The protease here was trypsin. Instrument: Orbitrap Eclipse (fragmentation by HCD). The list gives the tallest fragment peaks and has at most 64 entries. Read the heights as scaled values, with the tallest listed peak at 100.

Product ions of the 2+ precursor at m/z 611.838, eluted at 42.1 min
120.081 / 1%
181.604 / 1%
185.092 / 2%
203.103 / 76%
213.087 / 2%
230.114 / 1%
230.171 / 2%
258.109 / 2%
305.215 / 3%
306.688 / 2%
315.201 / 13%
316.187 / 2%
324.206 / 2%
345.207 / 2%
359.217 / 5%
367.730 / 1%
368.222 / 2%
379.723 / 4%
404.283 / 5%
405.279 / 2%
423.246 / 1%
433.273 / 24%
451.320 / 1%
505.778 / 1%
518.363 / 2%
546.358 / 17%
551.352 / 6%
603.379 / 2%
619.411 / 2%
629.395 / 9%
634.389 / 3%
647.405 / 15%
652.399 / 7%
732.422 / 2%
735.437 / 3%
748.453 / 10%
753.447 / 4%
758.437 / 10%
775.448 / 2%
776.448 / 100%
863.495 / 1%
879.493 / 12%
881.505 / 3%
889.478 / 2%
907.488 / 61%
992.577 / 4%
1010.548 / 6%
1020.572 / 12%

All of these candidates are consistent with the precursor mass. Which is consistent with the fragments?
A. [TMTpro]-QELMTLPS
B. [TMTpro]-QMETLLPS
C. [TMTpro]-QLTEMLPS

Candidate C.

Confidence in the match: confident
Fragment assignments:
- 185.092: y2-H2O
- 203.103: y2
- 305.215: intact tag
- 316.187: y3
- 405.279: a1
- 433.273: b1
- 518.363: a2
- 546.358: b2
- 619.411: a3
- 629.395: b3-H2O
- 647.405: b3
- 748.453: a4
- 758.437: b4-H2O
- 776.448: b4
- 879.493: a5
- 889.478: b5-H2O
- 907.488: b5
- 992.577: a6
- 1020.572: b6